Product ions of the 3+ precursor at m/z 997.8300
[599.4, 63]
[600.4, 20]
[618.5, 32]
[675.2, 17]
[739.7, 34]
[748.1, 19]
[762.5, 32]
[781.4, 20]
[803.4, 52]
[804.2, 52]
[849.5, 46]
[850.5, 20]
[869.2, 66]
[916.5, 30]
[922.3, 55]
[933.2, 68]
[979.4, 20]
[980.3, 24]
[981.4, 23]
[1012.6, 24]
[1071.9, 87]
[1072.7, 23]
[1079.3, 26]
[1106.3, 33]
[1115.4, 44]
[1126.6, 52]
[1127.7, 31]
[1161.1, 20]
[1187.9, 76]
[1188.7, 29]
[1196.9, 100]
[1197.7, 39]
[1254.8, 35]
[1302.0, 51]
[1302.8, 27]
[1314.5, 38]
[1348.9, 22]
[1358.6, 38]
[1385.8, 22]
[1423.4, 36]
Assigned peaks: 599.4 = y5 | 600.4 = y5 isotope | 618.5 = b11 2+ | 675.2 = b12 2+ | 739.7 = b13 2+ | 762.5 = y6 | 781.4 = b7 | 804.2 = b14 2+ | 849.5 = y7 | 850.5 = y7 isotope | 1012.6 = y8 | 1071.9 = b18 2+ | 1106.3 = y18 2+ | 1126.6 = y9 | 1127.7 = y9 isotope | 1196.9 = b20 2+ | 1254.8 = y10 | 1302.0 = b22 2+ | 1314.5 = y22 2+ | 1348.9 = b12 | 1358.6 = b23 2+ | 1385.8 = y11 | 1423.4 = b24 2+
Candidates, best first:
* LIHSSSRPDELIEQ[Deamidated]MQNYSYPILEK 70%
* LIHSSSRPDELIEQMQ[Deamidated]NYSYPILEK 10%
* another sequence or form 20%

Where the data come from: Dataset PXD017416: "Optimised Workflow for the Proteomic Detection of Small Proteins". Material from Bacillus subtilis subsp. subtilis str. 168 was analysed. The sample: strain: 168 trp+; material: cells (intracellular proteins); extract: Lys-C digest; method: LTQ Orbitrap Elite, CID. The fragments were produced by CID. Fragment m/z values are accurate only to about 0.5.